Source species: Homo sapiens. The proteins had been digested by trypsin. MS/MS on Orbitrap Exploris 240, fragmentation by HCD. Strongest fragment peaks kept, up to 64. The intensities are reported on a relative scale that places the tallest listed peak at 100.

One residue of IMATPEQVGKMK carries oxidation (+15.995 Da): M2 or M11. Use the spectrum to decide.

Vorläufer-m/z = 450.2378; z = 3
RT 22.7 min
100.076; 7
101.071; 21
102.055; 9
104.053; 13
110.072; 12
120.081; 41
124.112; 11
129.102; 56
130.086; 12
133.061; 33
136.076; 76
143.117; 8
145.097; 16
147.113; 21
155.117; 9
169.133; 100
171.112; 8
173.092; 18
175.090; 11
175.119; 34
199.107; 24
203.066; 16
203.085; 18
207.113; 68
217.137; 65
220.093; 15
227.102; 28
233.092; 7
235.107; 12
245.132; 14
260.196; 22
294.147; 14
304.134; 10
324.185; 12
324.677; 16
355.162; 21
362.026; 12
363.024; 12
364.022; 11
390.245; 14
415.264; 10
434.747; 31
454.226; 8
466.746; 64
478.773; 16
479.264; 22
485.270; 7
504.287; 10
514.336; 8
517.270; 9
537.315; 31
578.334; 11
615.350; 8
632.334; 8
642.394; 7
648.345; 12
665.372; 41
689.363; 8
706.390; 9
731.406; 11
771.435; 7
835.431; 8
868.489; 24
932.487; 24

Ion(s) y8++ at 466.746, y4 at 479.264 and y8 at 932.487: match for M11, no match for M2. With the modification at M11, the peptide reads IMATPEQVGKM[Oxidation]K.

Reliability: almost certain
Peaks accounted for: 101.071 is Q immonium | 102.055 is E immonium | 104.053 is M immonium | 129.102 is y1-H2O | 130.086 is y1-NH3 | 147.113 is y1 | 217.137 is a2 | 245.132 is b2 | 294.147 is y2 | 304.134 is int(MAT) | 355.162 is int(PEQ) | 415.264 is y4-CH4SO | 434.747 is y8-CH4SO++ | 454.226 is int(PEQV) | 466.746 is y8++ | 479.264 is y4 | 485.270 is y9-CH4SO++ | 514.336 is y5-CH4SO | 517.270 is y9++ | 578.334 is y5 | 642.394 is y6-CH4SO | 689.363 is y6-NH3 | 706.390 is y6 | 771.435 is y7-CH4SO | 835.431 is y7 | 868.489 is y8-CH4SO | 932.487 is y8